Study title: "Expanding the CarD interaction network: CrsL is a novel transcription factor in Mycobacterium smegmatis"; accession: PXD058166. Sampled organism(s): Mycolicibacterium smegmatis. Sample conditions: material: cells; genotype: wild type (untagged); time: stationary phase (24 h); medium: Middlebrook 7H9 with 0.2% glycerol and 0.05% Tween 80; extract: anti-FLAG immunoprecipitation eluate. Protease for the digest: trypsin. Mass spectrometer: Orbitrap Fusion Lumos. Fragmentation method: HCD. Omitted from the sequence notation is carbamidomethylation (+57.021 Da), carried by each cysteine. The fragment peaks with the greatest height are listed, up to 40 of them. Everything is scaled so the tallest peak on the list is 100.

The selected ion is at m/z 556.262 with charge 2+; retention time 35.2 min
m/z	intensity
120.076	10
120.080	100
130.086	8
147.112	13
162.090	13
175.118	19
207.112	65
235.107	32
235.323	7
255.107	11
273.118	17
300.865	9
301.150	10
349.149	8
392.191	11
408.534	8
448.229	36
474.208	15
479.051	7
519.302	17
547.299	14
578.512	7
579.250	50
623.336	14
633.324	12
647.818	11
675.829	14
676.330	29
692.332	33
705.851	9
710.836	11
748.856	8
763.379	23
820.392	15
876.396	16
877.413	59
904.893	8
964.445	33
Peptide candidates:
1. FSGGAISW[Oxidation]DR (0.70)
2. something else (0.30)
Peak annotations:
120.076	10	n/a
120.080	100	immonium F
130.086	8	n/a
147.112	13	n/a
162.090	13	n/a
175.118	19	y1
207.112	65	a2
235.107	32	b2
235.323	7	n/a
255.107	11	n/a
273.118	17	y2-17
300.865	9	n/a
301.150	10	n/a
349.149	8	b4
392.191	11	n/a
408.534	8	n/a
448.229	36	n/a
474.208	15	y3-18
479.051	7	n/a
519.302	17	n/a
547.299	14	n/a
578.512	7	n/a
579.250	50	y4
623.336	14	n/a
633.324	12	n/a
647.818	11	n/a
675.829	14	n/a
676.330	29	n/a
692.332	33	y5
705.851	9	n/a
710.836	11	n/a
748.856	8	n/a
763.379	23	n/a
820.392	15	y7
876.396	16	n/a
877.413	59	y8
904.893	8	n/a
964.445	33	y9